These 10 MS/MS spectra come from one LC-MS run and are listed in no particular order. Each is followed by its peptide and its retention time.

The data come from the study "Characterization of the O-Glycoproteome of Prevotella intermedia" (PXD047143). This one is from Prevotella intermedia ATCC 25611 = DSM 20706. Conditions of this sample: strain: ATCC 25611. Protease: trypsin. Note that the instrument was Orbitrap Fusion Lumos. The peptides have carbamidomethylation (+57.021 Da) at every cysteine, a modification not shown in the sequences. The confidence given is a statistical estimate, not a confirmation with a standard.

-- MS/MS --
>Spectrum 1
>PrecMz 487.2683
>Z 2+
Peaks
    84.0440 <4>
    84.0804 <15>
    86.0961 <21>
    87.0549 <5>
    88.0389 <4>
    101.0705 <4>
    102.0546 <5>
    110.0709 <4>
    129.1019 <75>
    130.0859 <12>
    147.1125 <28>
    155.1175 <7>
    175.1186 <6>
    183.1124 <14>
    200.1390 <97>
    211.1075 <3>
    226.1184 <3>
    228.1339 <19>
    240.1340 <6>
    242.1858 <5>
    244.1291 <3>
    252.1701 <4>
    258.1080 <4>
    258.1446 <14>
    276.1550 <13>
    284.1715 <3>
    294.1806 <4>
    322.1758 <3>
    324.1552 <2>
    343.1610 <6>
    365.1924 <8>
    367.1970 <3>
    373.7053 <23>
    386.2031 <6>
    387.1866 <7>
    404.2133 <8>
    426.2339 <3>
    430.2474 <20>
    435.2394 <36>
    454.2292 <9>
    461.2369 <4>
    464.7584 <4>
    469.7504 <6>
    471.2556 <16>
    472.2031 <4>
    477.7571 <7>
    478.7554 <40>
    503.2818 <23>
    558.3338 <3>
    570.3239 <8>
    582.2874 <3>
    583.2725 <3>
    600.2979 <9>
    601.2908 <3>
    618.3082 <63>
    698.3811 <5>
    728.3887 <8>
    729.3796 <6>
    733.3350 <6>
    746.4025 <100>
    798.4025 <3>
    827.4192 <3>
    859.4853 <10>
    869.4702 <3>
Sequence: NLKDVQEK
Confidence: 0.99
Assignments: {"y1": 147.1125, "y2": 276.1550, "y3": 404.2133, "y4": 503.2818, "y5": 618.3082, "y6": 746.4025, "y6++": 373.7053, "y7": 859.4853, "y7++": 430.2474, "b2": 228.1339, "b4": 471.2556, "b5": 570.3239, "b6": 698.3811, "b7": 827.4192, "y1-H2O": 129.1019, "y1-NH3": 130.0859, "y2-H2O": 258.1446, "y3-H2O": 386.2031, "y3-NH3": 387.1866, "y5-H2O": 600.2979, "y6-H2O": 728.3887, "y6-NH3": 729.3796, "y6-NH3++": 365.1924, "b2-NH3": 211.1075, "b4-NH3": 454.2292, "a1": 87.0549, "a2": 200.1390, "precursor-NH3++": 478.7554, "internal LK": 242.1858, "internal KD": 244.1291, "internal QE": 258.1080, "internal DVQ": 343.1610, "internal DVQE": 472.2031, "immonium E-H2O": 84.0440, "immonium K-NH3": 84.0804, "immonium L/I": 86.0961, "immonium D": 88.0389, "immonium Q": 101.0705, "immonium E": 102.0546}
Retention time: 18.1 min

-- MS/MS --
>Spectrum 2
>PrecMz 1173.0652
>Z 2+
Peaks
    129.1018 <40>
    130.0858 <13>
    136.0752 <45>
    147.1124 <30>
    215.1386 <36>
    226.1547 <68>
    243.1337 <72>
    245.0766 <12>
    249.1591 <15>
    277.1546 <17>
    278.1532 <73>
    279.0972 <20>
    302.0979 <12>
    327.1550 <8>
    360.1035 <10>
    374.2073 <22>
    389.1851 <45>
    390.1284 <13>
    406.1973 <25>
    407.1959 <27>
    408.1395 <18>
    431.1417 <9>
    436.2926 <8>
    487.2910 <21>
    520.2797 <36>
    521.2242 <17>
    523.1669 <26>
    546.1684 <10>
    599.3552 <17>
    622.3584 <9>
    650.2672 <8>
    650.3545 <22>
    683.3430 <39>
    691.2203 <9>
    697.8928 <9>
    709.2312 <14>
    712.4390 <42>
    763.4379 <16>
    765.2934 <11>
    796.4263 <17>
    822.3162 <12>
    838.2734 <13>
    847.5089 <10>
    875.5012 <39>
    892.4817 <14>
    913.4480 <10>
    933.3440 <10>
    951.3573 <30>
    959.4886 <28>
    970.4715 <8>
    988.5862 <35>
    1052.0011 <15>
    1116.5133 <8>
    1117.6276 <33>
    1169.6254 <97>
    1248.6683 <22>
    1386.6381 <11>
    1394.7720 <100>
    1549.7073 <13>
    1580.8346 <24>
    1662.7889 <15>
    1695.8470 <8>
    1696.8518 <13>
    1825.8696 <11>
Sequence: IEYDEDGEPKPIYLYLEMK
Confidence: 0.99
Assignments: {"y1": 147.1124, "y2": 278.1532, "y3": 407.1959, "y4": 520.2797, "y5": 683.3430, "y6": 796.4263, "y7": 959.4886, "y9": 1169.6254, "y11": 1394.7720, "y11++": 697.8928, "y13": 1580.8346, "y16++": 970.4715, "y17++": 1052.0011, "y18++": 1116.5133, "b2": 243.1337, "b3": 406.1973, "b4": 521.2242, "b5": 650.2672, "b6": 765.2934, "b7": 822.3162, "b8": 951.3573, "b12": 1386.6381, "b13": 1549.7073, "b14": 1662.7889, "y1-H2O": 129.1018, "y1-NH3": 130.0858, "y3-H2O": 389.1851, "b8-H2O": 933.3440, "a2": 215.1386, "internal PK": 226.1547, "internal DE": 245.0766, "internal IY-CO": 249.1591, "internal IY": 277.1546, "internal YD": 279.0972, "internal EDG": 302.0979, "internal DED": 360.1035, "internal PIY": 374.2073, "internal EYD-H2O": 390.1284, "internal EYD": 408.1395, "internal EDGE": 431.1417, "internal PKPI": 436.2926, "internal PIYL": 487.2910, "internal YDED": 523.1669, "internal PKPIY": 599.3552, "internal PIYLY": 650.3545, "internal PKPIYL": 712.4390, "internal PIYLYL": 763.4379, "immonium Y": 136.0752}
Retention time: 47.8 min

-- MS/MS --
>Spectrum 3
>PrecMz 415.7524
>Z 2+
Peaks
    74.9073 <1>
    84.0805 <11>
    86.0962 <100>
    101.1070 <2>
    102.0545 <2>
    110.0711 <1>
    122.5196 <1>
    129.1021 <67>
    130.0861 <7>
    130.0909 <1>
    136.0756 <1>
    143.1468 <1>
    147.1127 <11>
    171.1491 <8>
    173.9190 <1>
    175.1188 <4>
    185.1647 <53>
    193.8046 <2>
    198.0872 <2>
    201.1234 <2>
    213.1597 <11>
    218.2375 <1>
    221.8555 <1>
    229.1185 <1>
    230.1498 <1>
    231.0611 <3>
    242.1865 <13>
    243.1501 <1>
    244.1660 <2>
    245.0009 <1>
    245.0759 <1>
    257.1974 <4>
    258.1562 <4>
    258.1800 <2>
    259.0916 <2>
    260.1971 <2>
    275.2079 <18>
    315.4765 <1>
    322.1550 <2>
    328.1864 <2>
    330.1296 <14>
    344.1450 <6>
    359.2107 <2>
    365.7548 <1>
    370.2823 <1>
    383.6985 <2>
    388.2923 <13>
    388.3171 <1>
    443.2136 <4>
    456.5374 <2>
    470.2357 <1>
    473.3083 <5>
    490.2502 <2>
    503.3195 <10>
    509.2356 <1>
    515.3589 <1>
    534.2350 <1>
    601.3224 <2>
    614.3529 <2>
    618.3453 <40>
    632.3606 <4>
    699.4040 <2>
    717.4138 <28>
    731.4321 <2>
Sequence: IVDDLKK
Confidence: 0.99
Assignments: {"y1": 147.1127, "y2": 275.2079, "y3": 388.2923, "y4": 503.3195, "y5": 618.3453, "y6": 717.4138, "y6++": 359.2107, "b2": 213.1597, "b3": 328.1864, "b4": 443.2136, "y1-H2O": 129.1021, "y1-NH3": 130.0861, "y2-H2O": 257.1974, "y2-NH3": 258.1800, "y3-H2O": 370.2823, "y5-NH3": 601.3224, "y6-H2O": 699.4040, "a2": 185.1647, "internal DL-CO": 201.1234, "internal DL": 229.1185, "internal DD": 231.0611, "internal LK": 242.1865, "internal VDD": 330.1296, "internal DDL": 344.1450, "immonium K-NH3": 84.0805, "immonium L/I": 86.0962, "immonium K": 101.1070}
Retention time: 20.9 min

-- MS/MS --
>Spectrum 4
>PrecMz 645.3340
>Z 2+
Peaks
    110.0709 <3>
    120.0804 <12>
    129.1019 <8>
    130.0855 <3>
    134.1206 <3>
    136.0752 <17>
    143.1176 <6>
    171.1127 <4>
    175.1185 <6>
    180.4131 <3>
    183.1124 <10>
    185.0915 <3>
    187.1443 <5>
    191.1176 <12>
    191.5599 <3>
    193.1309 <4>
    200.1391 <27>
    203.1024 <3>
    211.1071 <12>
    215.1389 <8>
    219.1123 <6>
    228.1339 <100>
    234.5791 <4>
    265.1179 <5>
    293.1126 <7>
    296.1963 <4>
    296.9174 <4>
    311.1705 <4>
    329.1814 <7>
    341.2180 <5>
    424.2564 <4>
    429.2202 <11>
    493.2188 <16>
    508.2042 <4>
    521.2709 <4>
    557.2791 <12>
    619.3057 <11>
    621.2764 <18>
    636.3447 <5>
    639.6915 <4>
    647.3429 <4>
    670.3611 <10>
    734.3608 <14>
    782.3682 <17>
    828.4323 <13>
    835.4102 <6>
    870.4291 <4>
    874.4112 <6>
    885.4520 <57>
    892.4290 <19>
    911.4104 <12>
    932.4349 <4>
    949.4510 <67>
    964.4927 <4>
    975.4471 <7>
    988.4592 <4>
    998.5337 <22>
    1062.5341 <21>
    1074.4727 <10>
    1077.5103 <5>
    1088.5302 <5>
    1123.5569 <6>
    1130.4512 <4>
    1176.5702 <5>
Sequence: INIGGTLQGNM(+15.99)R
Confidence: 0.99
Assignments: {"y1": 175.1185, "y4": 493.2188, "y5": 621.2764, "y6": 734.3608, "y7": 835.4102, "y8": 892.4290, "y9": 949.4510, "y10": 1062.5341, "y11": 1176.5702, "b2": 228.1339, "b3": 341.2180, "y4-CH4SO": 429.2202, "y5-CH4SO": 557.2791, "y6-CH4SO": 670.3611, "y8-CH4SO": 828.4323, "y8-H2O": 874.4112, "y9-CH4SO": 885.4520, "y10-CH4SO": 998.5337, "b2-NH3": 211.1071, "a2": 200.1391, "internal IG-CO": 143.1176, "internal IG": 171.1127, "internal TL-CO": 187.1443, "internal TL": 215.1389, "internal IGGT": 329.1814}
Retention time: 31.0 min

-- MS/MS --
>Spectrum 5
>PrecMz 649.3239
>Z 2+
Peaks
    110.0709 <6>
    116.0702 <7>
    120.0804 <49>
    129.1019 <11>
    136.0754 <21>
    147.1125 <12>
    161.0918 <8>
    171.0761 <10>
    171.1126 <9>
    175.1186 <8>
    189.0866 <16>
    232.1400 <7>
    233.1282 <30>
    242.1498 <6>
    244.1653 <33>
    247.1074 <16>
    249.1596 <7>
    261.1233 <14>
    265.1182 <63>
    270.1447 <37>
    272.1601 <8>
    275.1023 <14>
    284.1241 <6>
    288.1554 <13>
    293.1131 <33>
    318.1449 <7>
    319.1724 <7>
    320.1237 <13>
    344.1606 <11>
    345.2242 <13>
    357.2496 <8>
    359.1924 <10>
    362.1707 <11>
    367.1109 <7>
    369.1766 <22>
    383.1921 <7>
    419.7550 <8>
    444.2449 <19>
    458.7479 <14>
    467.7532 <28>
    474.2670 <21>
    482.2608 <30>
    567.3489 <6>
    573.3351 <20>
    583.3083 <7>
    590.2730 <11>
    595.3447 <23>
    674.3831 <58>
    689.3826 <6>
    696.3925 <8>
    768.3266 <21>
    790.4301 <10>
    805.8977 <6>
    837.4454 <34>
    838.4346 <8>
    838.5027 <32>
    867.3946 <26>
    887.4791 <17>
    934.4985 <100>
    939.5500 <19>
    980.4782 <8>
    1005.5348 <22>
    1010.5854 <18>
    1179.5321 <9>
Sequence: EYAPYTVELGR
Confidence: 0.99
Assignments: {"y1": 175.1186, "y2": 232.1400, "y3": 345.2242, "y4": 474.2670, "y5": 573.3351, "y6": 674.3831, "y7": 837.4454, "y8": 934.4985, "y8++": 467.7532, "y9": 1005.5348, "b2": 293.1131, "y8-H2O++": 458.7479, "b2-H2O": 275.1023, "a2": 265.1182, "internal PYT-H2O": 344.1606, "internal PYT": 362.1707, "immonium Y": 136.0754}
Retention time: 38.4 min

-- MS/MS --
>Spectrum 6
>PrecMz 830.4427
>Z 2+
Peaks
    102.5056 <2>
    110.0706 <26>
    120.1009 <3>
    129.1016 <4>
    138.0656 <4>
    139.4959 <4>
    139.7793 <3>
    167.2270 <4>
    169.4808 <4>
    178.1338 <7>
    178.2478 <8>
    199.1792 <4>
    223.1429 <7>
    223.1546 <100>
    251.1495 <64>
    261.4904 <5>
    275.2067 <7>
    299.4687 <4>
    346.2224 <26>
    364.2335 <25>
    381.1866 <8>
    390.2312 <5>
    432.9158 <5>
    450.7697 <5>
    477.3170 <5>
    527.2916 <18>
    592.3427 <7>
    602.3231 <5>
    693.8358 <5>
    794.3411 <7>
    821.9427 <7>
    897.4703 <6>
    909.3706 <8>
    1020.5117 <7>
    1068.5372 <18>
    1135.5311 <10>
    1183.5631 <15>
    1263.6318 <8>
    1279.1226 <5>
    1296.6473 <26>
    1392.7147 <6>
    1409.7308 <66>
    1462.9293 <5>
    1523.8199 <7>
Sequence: HIIIDGNEQLHDKK
Confidence: 0.99
Assignments: {"y2": 275.2067, "y3": 390.2312, "y4": 527.2916, "y7": 897.4703, "y9": 1068.5372, "y10": 1183.5631, "y11": 1296.6473, "y12": 1409.7308, "b2": 251.1495, "b3": 364.2335, "b4": 477.3170, "b5": 592.3427, "b9": 1020.5117, "y1-H2O": 129.1016, "y12-NH3": 1392.7147, "b3-H2O": 346.2224, "a2": 223.1546, "internal HDK": 381.1866, "immonium H": 110.0706}
Retention time: 22.9 min

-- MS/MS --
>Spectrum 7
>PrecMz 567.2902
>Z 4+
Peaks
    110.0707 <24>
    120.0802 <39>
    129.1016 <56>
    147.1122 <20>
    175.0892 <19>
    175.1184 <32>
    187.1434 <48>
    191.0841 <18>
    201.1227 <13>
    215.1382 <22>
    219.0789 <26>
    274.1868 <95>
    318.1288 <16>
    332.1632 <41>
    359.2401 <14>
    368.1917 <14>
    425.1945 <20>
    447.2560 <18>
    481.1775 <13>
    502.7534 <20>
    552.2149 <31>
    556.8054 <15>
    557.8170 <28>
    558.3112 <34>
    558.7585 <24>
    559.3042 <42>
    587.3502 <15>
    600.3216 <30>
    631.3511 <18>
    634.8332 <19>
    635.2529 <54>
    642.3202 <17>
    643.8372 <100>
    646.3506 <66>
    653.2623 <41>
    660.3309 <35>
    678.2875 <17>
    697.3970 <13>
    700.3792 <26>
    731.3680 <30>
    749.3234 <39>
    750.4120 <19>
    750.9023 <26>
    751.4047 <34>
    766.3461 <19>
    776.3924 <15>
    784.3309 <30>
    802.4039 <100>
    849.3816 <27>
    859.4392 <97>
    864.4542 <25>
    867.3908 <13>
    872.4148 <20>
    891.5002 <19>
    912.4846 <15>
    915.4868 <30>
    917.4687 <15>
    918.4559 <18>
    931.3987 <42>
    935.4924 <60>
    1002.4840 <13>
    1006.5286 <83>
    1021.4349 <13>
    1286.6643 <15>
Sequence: HNDNATITLSSSLNTHIGKDK
Confidence: 0.99
Assignments: {"y1": 147.1122, "y4": 447.2560, "y6": 697.3970, "y8": 912.4846, "y10++": 556.8054, "y11++": 600.3216, "y12": 1286.6643, "y12++": 643.8372, "y13++": 700.3792, "y14++": 750.9023, "b4": 481.1775, "b5": 552.2149, "b6": 653.2623, "b7": 766.3461, "b8": 867.3908, "y1-H2O": 129.1016, "y12-H2O++": 634.8332, "b6-H2O": 635.2529, "b6-H2O++": 318.1288, "b7-NH3": 749.3234, "b8-H2O": 849.3816, "b8-H2O++": 425.1945, "immonium H": 110.0707, "y14++ isotope": 751.4047}
Probably mixed in: M(+15.99)AIAALENER, 2+, precursor 567.28. Ions: y1 175.1184, b2 219.0789, b3 332.1632, y5 660.3309, y6 731.3680, y7 802.4039, y8 915.4868
Retention time: 29.1 min

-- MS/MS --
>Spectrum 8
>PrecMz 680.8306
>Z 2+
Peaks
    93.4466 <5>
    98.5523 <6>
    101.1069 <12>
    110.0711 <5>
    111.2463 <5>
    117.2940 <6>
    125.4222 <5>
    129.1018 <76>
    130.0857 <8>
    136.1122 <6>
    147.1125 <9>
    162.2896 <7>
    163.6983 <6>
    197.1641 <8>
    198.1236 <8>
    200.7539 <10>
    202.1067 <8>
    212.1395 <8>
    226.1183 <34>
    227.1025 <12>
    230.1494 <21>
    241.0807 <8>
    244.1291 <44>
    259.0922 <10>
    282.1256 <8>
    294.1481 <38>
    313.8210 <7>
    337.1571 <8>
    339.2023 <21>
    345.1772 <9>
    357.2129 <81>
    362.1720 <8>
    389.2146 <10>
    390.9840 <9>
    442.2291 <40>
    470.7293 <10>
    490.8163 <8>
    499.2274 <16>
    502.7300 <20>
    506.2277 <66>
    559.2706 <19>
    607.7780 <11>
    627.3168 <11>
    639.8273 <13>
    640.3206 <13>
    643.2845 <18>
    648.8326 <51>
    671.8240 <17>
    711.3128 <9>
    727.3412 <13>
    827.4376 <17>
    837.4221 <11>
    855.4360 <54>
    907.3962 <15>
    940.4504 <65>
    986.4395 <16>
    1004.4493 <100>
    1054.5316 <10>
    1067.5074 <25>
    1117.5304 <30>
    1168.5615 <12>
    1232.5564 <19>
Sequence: KDLPTYHPDM(+15.99)K
Confidence: 0.99
Assignments: {"y1": 147.1125, "y2": 294.1481, "y4": 506.2277, "y5": 643.2845, "y7": 907.3962, "y8": 1004.4493, "y8++": 502.7300, "y9": 1117.5304, "y9++": 559.2706, "y10": 1232.5564, "b2": 244.1291, "b3": 357.2129, "b7": 855.4360, "b9": 1067.5074, "b10++": 607.7780, "y1-H2O": 129.1018, "y1-NH3": 130.0857, "y2-CH4SO": 230.1494, "y3-CH4SO": 345.1772, "y4-CH4SO": 442.2291, "y8-CH4SO": 940.4504, "y8-H2O": 986.4395, "y8-CH4SO++": 470.7293, "y10-CH4SO": 1168.5615, "b2-H2O": 226.1183, "b2-NH3": 227.1025, "b3-H2O": 339.2023, "b7-H2O": 837.4221, "a1": 101.1069, "a7": 827.4376, "precursor-CH4SO++": 648.8326, "precursor-H2O++": 671.8240, "internal PTY": 362.1720, "internal PTYH": 499.2274, "internal PTYHPD": 711.3128, "immonium H": 110.0711}
Retention time: 21.4 min

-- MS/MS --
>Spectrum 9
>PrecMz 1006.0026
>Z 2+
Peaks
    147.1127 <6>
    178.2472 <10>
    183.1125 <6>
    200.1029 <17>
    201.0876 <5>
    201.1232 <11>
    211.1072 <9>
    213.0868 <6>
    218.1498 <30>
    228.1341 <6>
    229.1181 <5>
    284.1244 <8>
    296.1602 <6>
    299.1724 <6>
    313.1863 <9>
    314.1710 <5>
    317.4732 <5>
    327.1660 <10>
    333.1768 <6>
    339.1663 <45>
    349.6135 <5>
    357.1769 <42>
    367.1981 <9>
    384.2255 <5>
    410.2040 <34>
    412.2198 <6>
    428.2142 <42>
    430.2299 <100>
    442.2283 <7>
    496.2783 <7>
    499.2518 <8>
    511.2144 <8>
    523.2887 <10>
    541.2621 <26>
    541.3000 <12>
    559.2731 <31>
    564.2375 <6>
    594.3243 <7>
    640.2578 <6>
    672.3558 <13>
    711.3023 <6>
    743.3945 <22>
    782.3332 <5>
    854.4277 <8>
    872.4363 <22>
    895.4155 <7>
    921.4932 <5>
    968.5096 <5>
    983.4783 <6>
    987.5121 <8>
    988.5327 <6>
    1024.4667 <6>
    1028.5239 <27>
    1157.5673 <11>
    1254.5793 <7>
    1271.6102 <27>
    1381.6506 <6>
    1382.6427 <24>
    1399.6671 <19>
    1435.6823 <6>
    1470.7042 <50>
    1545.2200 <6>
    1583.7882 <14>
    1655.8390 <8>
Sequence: EVQALAQNEGVEAIEPDAK
Confidence: 0.99
Assignments: {"y1": 147.1127, "y2": 218.1498, "y3": 333.1768, "y4": 430.2299, "y5": 559.2731, "y6": 672.3558, "y7": 743.3945, "y8": 872.4363, "y10": 1028.5239, "y11": 1157.5673, "y12": 1271.6102, "y13": 1399.6671, "y14": 1470.7042, "y15": 1583.7882, "b2": 229.1181, "b3": 357.1769, "b4": 428.2142, "b5": 541.3000, "b9": 983.4783, "y4-H2O": 412.2198, "y5-H2O": 541.2621, "y12-NH3": 1254.5793, "y13-H2O": 1381.6506, "y13-NH3": 1382.6427, "b2-H2O": 211.1072, "b3-H2O": 339.1663, "b4-H2O": 410.2040, "b5-H2O": 523.2887, "b6-H2O": 594.3243, "a2": 201.1232, "internal QA": 200.1029, "internal EA": 201.0876, "internal PD": 213.0868, "internal VQ": 228.1341, "internal PDA": 284.1244, "internal EAI-H2O": 296.1602, "internal VQA": 299.1724, "internal QAL": 313.1863, "internal EAI": 314.1710, "internal QALA": 384.2255}
Retention time: 38.7 min

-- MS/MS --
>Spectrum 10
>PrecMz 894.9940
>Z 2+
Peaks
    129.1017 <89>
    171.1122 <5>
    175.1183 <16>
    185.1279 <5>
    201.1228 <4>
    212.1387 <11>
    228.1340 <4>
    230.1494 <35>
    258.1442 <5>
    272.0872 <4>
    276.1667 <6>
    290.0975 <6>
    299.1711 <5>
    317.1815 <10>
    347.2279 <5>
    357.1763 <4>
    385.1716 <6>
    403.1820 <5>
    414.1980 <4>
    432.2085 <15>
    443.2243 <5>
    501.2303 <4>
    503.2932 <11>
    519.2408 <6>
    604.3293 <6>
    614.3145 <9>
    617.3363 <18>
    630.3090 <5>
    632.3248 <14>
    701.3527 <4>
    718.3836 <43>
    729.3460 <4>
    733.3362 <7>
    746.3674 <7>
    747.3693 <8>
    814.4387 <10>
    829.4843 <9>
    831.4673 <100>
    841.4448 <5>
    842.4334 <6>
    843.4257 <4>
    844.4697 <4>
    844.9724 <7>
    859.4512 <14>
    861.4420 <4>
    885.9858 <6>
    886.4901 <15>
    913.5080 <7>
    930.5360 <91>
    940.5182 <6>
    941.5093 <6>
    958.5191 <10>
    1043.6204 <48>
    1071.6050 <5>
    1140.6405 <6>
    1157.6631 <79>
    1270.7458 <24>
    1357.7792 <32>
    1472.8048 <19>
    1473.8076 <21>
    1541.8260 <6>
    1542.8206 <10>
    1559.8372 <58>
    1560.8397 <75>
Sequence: TKSDSLNLVLTNNLTR
Confidence: 0.99
Assignments: {"y1": 175.1183, "y2": 276.1667, "y4": 503.2932, "y5": 617.3363, "y6": 718.3836, "y7": 831.4673, "y8": 930.5360, "y9": 1043.6204, "y10": 1157.6631, "y11": 1270.7458, "y12": 1357.7792, "y13": 1472.8048, "y14": 1559.8372, "y15++": 844.4697, "b2": 230.1494, "b3": 317.1815, "b4": 432.2085, "b5": 519.2408, "b6": 632.3248, "b7": 746.3674, "b8": 859.4512, "b9": 958.5191, "b10": 1071.6050, "y6-NH3": 701.3527, "y7-NH3": 814.4387, "y8-NH3": 913.5080, "y10-NH3": 1140.6405, "y14-H2O": 1541.8260, "y14-NH3": 1542.8206, "b2-H2O": 212.1387, "b3-H2O": 299.1711, "b4-H2O": 414.1980, "b5-H2O": 501.2303, "b6-H2O": 614.3145, "b7-NH3": 729.3460, "b8-H2O": 841.4448, "a6": 604.3293, "precursor-H2O++": 885.9858, "internal SL": 201.1228, "internal LN": 228.1340, "internal SDS-H2O": 272.0872, "internal SDS": 290.0975, "internal SDSL": 403.1820, "internal LTNN": 443.2243, "y15++ isotope": 844.9724, "y13 isotope": 1473.8076, "y14 isotope": 1560.8397}
Retention time: 38.9 min